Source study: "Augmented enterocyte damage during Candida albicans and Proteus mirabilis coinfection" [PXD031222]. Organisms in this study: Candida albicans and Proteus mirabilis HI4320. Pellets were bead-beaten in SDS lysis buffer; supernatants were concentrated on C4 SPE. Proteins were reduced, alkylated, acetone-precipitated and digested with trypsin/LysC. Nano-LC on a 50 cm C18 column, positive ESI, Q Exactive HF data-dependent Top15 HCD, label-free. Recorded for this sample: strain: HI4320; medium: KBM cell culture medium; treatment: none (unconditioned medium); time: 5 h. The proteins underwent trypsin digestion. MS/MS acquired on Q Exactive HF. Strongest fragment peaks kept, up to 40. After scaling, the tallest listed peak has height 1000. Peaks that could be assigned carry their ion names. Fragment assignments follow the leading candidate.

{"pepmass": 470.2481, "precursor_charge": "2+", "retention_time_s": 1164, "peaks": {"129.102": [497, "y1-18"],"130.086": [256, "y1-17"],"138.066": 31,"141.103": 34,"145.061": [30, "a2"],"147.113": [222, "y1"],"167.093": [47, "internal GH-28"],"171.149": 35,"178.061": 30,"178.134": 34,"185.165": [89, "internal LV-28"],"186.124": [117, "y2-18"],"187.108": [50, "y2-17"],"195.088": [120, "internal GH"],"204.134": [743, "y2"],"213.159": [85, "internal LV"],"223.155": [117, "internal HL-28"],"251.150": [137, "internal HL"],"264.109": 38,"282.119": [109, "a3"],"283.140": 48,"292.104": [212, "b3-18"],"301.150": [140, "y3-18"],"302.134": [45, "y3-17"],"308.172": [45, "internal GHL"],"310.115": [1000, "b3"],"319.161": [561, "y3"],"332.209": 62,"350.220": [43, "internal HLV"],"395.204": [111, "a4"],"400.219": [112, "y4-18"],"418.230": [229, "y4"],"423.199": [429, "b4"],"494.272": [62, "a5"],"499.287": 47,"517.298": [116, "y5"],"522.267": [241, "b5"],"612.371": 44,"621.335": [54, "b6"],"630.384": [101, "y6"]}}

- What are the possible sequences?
  DGHLVVN[Deamidated]GK
Confidence in the match: 0.99

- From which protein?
  Glyceraldehyde-3-phosphate dehydrogenase (gapA, B4EXT7, Proteus mirabilis), residues 62 to 70.

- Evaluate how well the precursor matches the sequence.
  The calculated m/z equals 470.2483; accordingly, the error equals -0.5 ppm.

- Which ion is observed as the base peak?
  Identity of m/z 310.115: b3 - the first 3 residues (DGH), charge 1+.